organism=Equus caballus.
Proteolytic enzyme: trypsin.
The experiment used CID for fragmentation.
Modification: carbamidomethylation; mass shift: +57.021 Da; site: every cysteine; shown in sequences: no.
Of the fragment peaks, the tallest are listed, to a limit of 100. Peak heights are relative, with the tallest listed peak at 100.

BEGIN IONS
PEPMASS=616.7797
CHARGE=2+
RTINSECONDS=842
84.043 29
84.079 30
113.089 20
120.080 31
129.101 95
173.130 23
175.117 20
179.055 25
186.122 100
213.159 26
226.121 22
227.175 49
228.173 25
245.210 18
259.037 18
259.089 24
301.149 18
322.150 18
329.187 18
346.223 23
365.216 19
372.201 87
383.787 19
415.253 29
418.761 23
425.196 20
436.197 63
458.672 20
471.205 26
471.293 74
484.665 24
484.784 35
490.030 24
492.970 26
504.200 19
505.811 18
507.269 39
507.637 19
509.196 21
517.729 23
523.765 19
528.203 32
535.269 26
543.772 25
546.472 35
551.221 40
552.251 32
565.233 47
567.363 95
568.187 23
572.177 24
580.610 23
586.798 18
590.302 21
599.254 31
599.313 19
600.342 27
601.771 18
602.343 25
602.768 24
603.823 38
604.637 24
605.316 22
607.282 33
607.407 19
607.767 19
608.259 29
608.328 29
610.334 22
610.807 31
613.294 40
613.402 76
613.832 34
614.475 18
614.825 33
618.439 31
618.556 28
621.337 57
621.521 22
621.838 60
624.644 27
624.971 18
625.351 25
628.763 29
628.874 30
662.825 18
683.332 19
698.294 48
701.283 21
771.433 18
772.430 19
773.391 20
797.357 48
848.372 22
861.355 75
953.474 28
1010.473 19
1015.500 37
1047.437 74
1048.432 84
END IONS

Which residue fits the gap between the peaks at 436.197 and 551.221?
The spacing comes out at 115.024. That corresponds to aspartate (D), residue mass 115.027.

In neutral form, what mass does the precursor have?
1231.545 Da, found by subtracting 1.00728 from the m/z and multiplying the difference by 2.

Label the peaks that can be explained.
* 120.08 = imm(F)
* 175.12 = y1
* 186.12 = b2
* 372.20 = b3
* 436.20 = y3
* 507.27 = a4
* 535.27 = b4
* 551.22 = y4
* 607.77 = precursor-H2O++
* 608.26 = precursor-NH3++
* 698.29 = y5
* 797.36 = b6
* 861.36 = y6
* 1047.44 = y7
* 1048.43 = y7 isotope

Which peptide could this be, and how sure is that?
* GKWYFDCTR: 99%